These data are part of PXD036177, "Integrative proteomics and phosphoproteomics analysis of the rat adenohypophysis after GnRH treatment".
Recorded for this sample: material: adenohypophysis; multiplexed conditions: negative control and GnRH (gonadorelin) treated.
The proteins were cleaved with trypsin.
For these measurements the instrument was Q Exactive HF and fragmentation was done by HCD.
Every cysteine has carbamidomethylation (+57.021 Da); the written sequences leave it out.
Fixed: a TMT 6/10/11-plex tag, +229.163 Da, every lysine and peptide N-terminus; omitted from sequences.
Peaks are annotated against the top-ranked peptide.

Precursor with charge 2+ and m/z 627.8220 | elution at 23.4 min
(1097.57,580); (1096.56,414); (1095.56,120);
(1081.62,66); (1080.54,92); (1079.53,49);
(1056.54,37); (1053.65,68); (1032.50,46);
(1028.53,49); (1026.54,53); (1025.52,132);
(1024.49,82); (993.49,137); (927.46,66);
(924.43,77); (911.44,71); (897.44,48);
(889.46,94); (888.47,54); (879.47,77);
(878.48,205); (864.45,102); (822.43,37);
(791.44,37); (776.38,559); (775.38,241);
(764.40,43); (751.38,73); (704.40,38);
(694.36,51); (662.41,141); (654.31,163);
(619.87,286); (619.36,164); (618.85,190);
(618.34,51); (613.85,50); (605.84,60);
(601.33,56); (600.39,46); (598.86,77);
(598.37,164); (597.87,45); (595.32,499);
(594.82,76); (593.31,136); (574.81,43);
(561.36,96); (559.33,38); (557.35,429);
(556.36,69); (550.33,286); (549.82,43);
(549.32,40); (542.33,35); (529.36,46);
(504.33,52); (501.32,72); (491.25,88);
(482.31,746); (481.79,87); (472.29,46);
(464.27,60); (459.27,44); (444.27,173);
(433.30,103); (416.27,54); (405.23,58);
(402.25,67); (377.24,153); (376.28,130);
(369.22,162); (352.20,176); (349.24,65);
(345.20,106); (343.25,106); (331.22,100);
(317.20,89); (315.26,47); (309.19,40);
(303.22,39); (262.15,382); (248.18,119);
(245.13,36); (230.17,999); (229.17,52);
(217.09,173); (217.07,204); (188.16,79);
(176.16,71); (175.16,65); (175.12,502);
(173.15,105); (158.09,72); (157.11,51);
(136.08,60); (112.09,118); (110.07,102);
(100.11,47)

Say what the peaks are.
175.12,y1 +R
262.15,y2 +S
601.33,y5 +PLE
764.40,y6 +Y
924.43,y7 +C
331.22,b1 +T
491.25,b2 +C
654.31,b3 +Y
864.45,b5 +PL
993.49,b6 +E
1080.54,b7 +S
157.11,y1-H2O
158.09,y1-NH3
245.13,y2-NH3
303.22,a1
112.09,imm. R-NH3
136.08,imm. Y
230.17,intact tag

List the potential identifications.
#1 TCYPLESR | 0.99

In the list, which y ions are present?
y1, y2, y5, y6 and y7.

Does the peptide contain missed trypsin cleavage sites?
No missed sites.

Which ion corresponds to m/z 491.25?
mz=491.25; ion=b2; description=the first 2 residues (TC), charge 1+

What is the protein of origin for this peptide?
Nuclear mitotic apparatus protein 1 (Numa1, F1LW91), residues 1930 to 1937.